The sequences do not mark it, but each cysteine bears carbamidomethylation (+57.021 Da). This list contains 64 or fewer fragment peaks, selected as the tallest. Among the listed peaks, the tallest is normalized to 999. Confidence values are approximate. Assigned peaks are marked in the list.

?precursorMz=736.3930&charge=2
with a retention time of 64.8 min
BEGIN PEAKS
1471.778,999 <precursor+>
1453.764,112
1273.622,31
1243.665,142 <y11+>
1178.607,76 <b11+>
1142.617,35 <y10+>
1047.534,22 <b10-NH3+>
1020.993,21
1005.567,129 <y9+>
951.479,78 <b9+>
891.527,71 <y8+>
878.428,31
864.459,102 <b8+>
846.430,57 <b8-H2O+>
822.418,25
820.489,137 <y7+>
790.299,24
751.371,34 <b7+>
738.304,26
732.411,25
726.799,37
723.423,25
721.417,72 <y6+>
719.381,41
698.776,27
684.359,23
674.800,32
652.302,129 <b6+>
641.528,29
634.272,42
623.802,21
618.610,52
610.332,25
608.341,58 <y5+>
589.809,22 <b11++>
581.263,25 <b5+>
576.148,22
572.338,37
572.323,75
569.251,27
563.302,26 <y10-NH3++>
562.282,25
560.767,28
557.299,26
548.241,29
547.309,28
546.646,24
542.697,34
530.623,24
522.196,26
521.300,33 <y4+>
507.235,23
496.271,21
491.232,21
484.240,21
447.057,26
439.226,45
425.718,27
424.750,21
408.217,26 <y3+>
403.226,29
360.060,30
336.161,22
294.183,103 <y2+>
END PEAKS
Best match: DLTHNAVISINFK (0.99)
PTMs: none; Formula: C66H106N18O20; Calculated monoisotopic mass: 1470.7831 Da; Matched intensity: 64%; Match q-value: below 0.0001; Source protein: 5'-3' exoribonuclease (XRN2, F1MKX7); Species: Bos taurus; Observed mass: 1470.771 Da; Residues the ladder does not order: D1-L2, F12-K13

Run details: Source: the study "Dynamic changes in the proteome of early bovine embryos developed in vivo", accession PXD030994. Organism(s): Bos taurus. The digesting enzyme was trypsin. Instrument for these spectra: timsTOF Pro.